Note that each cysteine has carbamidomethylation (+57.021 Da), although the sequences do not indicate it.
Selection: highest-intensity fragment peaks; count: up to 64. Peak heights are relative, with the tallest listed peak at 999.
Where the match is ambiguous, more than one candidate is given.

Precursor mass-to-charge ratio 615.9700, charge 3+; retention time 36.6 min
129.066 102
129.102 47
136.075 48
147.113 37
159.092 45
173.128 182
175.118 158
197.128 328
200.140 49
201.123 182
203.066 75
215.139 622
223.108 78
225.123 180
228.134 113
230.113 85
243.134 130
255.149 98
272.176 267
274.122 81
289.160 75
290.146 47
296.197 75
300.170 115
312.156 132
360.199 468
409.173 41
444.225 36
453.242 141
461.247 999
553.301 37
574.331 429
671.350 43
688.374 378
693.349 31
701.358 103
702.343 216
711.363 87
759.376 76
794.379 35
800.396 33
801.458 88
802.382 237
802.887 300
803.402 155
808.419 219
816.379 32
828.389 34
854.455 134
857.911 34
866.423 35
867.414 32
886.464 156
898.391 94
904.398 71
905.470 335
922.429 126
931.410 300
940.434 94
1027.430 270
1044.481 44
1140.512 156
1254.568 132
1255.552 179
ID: Q[Deamidated]ISDGEREELNLTANR
Conf.: almost certain
Competing matches: none close
Mods: deamidation on Q1
Formula: C74H124N24O31
Calculated mass: 1844.8864 Da
Mass error: +0.9 ppm
Matched intensity: 59%
Protein match: BAG family molecular chaperone regulator 2 (BAG2, O95816)
Protein positions: 71-86
Organism: Homo sapiens
Neutral mass: 1844.888 Da
Marked peaks:
- 461.247: y4
- 215.139: a2
- 360.199: y3
- 574.331: y5
- 688.374: y6
- 802.887: y14++ isotope
- 1027.430: b9-H2O
- 802.382: y14++
- 173.128: internal IS-CO
- 201.123: internal IS
- 225.123: b2-H2O
- 1255.552: b11-NH3
- 175.118: y1
- 1140.512: b10-H2O
- 312.156: b3-H2O
- 1254.568: b11-H2O
- 243.134: b2
- 228.134: internal LN
- 701.358: y12++
- 898.391: b8-H2O
- 801.458: y7
- 289.160: y2
- 203.066: internal SD
- 200.140: internal LN-CO
- 671.350: y6-NH3

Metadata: Species sampled: Homo sapiens. The peptides come from proteins digested with trypsin. Fragmentation type: HCD.